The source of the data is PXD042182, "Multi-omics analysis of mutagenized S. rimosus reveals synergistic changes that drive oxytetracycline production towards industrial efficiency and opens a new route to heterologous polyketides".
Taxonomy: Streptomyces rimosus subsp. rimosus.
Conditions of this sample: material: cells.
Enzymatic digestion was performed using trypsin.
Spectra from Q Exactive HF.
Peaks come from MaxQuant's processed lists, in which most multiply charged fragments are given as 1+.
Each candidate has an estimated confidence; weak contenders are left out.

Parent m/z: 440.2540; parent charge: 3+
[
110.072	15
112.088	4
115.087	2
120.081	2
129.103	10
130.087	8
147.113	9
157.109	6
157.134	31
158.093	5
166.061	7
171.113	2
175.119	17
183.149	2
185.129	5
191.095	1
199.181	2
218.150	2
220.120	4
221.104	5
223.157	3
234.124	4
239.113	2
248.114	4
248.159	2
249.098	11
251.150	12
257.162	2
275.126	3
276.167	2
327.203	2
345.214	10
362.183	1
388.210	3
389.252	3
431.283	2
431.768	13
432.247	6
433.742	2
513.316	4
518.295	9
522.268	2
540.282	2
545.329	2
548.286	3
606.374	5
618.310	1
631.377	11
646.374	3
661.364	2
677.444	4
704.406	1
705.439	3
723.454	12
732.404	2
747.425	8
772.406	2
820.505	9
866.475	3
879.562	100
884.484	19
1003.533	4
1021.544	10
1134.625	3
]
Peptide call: AIIHHTTLSPTK
Chance of being right: 0.99
Runners-up: -
Modifications: none; Elemental formula: C59H99N17O17; Precursor mass error: -0.2 ppm; Explained intensity: 35%; Bond coverage: 10 of 11; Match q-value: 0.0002; Protein: Glycogen branching enzyme (SRIMR7_29830, A0ABY3Z8A4); Protein positions: 2-13; Order taken from the database: A1-I2
Peak identities: 110.07 -> Imm-H, 129.10 -> y1-H2O+, 130.09 -> y1-NH3+, 147.11 -> y1+, 157.13 -> a2+, 185.13 -> b2+, 248.16 -> y2+, 327.20 -> y3-H2O+, 345.21 -> y3+, 388.21 -> internal-IHH, 432.25 -> y4+, 433.74 -> y8-H2O++, 545.33 -> y5+, 646.37 -> y6+, 747.43 -> y7+, 866.48 -> y8-H2O+, 884.48 -> y8+, 1003.53 -> y9-H2O+, 1021.54 -> y9+, 1134.63 -> y10+